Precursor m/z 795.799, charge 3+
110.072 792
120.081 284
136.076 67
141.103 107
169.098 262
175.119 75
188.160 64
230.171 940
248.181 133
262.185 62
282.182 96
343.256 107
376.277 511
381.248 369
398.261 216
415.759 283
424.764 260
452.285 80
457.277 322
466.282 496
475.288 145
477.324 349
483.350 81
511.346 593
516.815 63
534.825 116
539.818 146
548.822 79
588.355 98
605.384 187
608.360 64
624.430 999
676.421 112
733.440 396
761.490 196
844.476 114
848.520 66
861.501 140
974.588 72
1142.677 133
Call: [TMT6plex]-PALLHSTFFPALQGAQTK[TMT6plex] (prob. 99%)
Bond coverage: 15 of 17
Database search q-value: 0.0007
From protein: Tryptophan--tRNA ligase, cytoplasmic (Wars1, P32921)
Precursor neutral mass: 2384.375 Da
What each peak is: y1 = 376.277 | y2 = 477.324 | y3 = 605.384 | y4 = 676.421 | y5 = 733.440 | y6 = 861.501 | y7 = 974.588 | y9 = 1142.677 | b2 = 398.261 | b3 = 511.346 | b4 = 624.430 | b5 = 761.490 | b5²⁺ = 381.248 | b6 = 848.520 | b6²⁺ = 424.764 | b7²⁺ = 475.288 | b8²⁺ = 548.822 | y3-NH3 = 588.355 | y6-NH3 = 844.476 | b6-H2O²⁺ = 415.759 | b7-H2O²⁺ = 466.282 | b8-H2O²⁺ = 539.818 | a3 = 483.350 | int. PA-CO = 141.103 | int. PA = 169.098 | int. PAL = 282.182 | immonium H = 110.072 | immonium F = 120.081 | intact tag = 230.171

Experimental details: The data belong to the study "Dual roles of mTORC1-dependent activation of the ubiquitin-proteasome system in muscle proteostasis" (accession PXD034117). Sample organism: Mus musculus. Sample details: material: skeletal muscle. Digest: trypsin. Acquisition was done on Q Exactive HF.